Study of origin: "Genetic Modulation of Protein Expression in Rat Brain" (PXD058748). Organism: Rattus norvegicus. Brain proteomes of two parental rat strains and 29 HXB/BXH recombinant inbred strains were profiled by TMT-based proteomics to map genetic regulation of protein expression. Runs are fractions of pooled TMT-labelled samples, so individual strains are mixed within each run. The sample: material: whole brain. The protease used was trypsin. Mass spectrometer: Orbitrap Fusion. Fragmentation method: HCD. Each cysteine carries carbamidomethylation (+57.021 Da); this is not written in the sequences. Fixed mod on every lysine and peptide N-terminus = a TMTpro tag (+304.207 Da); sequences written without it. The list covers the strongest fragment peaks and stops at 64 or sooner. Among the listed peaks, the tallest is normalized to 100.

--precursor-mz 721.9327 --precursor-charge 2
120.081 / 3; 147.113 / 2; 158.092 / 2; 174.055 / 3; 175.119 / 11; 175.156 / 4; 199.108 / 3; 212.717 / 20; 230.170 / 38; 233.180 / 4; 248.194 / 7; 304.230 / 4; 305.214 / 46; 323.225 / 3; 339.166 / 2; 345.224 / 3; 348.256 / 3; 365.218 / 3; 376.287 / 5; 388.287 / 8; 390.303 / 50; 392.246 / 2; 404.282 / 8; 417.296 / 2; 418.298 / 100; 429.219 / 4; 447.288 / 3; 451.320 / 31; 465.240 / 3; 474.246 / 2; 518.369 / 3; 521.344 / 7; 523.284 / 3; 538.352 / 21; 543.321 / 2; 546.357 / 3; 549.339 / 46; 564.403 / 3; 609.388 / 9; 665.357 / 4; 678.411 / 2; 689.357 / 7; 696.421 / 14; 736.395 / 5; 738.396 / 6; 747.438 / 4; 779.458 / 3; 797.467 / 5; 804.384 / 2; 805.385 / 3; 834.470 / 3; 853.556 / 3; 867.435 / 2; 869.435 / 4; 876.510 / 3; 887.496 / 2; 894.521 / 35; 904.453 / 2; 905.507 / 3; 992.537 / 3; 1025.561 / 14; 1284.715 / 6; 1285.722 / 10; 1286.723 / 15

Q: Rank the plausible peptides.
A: IMPTSASK
Match probability: 0.99

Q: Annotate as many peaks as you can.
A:
  451.32 y1
  538.35 y2
  609.39 y3
  696.42 y4
  797.47 y5
  894.52 y6
  1025.56 y7
  418.30 b1
  549.34 b2
  747.44 b4
  834.47 b5
  905.51 b6
  992.54 b7
  678.41 y4-H2O
  779.46 y5-H2O
  876.51 y6-H2O
  887.50 b6-H2O
  390.30 a1
  521.34 a2
  199.11 int PT
  305.21 cleaved tag

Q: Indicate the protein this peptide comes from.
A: Vesicle-associated membrane protein-associated protein B (Vapb, Q9Z269), residues 140 to 147.